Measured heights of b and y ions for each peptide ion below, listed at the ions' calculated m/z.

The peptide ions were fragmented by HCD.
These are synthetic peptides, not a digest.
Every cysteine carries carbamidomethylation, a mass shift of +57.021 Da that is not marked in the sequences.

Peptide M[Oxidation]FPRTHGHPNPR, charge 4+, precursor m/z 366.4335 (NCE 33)
175.119 (25) = y1
242.137 (74) = y4^2
272.172 (89) = y2
310.667 (3) = y5^2
339.178 (2) = y6^2
386.215 (61) = y3
390.208 (35) = y10^3
407.707 (2) = y7^2
422.200 (4) = b7^2
439.230 (4) = y11^3
458.231 (2) = y8^2
483.267 (100) = y4
584.808 (2) = y10^2
620.326 (3) = y5
649.313 (5) = b5
658.342 (8) = y11^2
677.348 (4) = y6
843.393 (10) = b7

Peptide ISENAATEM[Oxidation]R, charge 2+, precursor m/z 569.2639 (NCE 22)
201.123 (33) = b2
322.154 (13) = y2
444.209 (20) = b4
451.197 (27) = y3
469.206 (40) = y8^2
512.722 (40) = y9^2
515.246 (33) = b5
552.245 (73) = y4
586.283 (13) = b6
623.282 (100) = y5
694.319 (40) = y6
808.362 (53) = y7
937.404 (47) = y8
1024.436 (47) = y9

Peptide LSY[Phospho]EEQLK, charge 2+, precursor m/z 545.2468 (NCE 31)
147.113 (14) = y1
201.123 (15) = b2
260.197 (10) = y2
388.255 (8) = y3
444.153 (4) = b3
488.705 (33) = y7^2
517.298 (12) = y4
573.196 (5) = b4
646.341 (18) = y5
702.238 (4) = b5
830.297 (7) = b6
889.370 (48) = y6
976.402 (100) = y7

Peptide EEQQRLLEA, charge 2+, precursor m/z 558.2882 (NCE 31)
219.098 (31) = y2
259.092 (22) = b2
332.182 (10) = y3
336.159 (14) = b5^2
387.151 (4) = b3
392.701 (14) = b6^2
449.243 (4) = b7^2
601.367 (41) = y5
671.311 (45) = b5
729.425 (67) = y6
784.395 (69) = b6
857.484 (92) = y7
897.479 (100) = b7
986.527 (6) = y8
1026.521 (8) = b8

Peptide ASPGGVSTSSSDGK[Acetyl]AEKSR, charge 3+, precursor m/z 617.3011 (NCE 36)
159.076 (14) = b2
175.119 (10) = y1
262.151 (19) = y2
295.666 (5) = y5^2
380.719 (7) = y6^2
390.246 (25) = y3
409.230 (32) = y7^2
466.743 (8) = y8^2
510.259 (16) = y9^2
519.289 (30) = y4
553.775 (21) = y10^2
590.326 (59) = y5
597.292 (46) = y11^2
647.815 (36) = y12^2
691.331 (100) = y13^2
740.866 (15) = y14^2
760.431 (10) = y6
769.376 (35) = y15^2
797.887 (84) = y16^2
817.453 (61) = y7
846.413 (24) = y17^2
932.480 (28) = y8
1019.512 (35) = y9
1106.544 (36) = y10
1193.576 (40) = y11
1294.623 (17) = y12
1381.655 (15) = y13

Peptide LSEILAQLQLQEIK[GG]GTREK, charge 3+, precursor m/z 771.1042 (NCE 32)
147.113 (24) = y1
201.123 (41) = b2
276.155 (7) = y2
330.166 (85) = b3
432.257 (10) = y3
443.250 (28) = b4
533.304 (5) = y4
556.334 (6) = b5
590.326 (51) = y5
658.370 (14) = y10^2
722.399 (20) = y11^2
778.941 (44) = y12^2
832.464 (41) = y6
842.971 (35) = y13^2
878.489 (100) = y14^2
935.031 (72) = y15^2
945.548 (32) = y7
991.573 (24) = y16^2
1056.095 (15) = y17^2
1074.590 (38) = y8
1099.611 (23) = y18^2
1202.649 (59) = y9
1315.733 (55) = y10
1443.791 (25) = y11
1556.875 (13) = y12